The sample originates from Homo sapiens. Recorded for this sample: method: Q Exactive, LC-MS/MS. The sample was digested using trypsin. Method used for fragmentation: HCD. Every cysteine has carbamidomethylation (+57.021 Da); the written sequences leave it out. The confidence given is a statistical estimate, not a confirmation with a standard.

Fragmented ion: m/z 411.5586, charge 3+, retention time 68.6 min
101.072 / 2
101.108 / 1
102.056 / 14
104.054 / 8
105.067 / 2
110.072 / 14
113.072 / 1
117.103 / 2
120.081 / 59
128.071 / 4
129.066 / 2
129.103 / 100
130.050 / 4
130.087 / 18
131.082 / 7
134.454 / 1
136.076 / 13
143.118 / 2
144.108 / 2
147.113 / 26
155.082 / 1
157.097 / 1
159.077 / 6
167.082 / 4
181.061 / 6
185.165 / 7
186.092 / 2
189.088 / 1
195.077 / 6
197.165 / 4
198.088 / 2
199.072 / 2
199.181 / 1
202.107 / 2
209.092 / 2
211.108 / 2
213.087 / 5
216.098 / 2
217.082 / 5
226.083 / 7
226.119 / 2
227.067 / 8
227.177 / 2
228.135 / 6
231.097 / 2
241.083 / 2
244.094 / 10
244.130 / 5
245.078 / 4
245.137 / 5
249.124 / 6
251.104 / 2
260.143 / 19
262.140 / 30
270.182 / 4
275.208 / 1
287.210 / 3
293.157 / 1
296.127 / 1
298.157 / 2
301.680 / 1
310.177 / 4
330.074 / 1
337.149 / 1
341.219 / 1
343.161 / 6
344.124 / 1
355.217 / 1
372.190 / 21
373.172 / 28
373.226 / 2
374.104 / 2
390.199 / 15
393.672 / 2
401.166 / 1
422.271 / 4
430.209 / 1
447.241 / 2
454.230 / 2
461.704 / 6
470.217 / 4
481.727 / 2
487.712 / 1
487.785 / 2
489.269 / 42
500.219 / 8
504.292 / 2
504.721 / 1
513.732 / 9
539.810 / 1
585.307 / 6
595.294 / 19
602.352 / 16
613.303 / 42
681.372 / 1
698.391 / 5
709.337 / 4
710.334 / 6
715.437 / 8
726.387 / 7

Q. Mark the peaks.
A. y1 (147.11), y2 (262.14), y3 (390.20), y4 (489.27), y4^2+ (245.14), y5 (602.35), y5^2+ (301.68), y6 (715.44), y7^2+ (422.27), y8^2+ (487.79), y1-H2O (129.10), y1-NH3 (130.09), y2-H2O (244.13), y3-H2O (372.19), y3-NH3 (373.17), b2-H2O (241.08), b4-H2O (500.22), b4-NH3^2+ (251.10), b5-H2O (613.30), b6-H2O (726.39), a1 (102.06), a2 (231.10), internal IL-CO (199.18), internal QD-CO (216.10), internal IL (227.18), internal VQ (228.14), internal QD (244.09), internal MK (260.14), internal LVQ (341.22), internal VQD (343.16), internal MKI (373.23), imm(Q) (101.07), imm(K) (101.11), imm(M) (104.05)

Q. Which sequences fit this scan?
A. EEMKILVQDK [0.99]

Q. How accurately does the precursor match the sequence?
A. Error +4.7 ppm vs. calculated m/z 411.5567.

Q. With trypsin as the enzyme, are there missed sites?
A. Uncut after K4; total 1.

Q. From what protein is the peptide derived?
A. Dihydropyrimidinase (DPYS, Q14117), residues 144 to 153.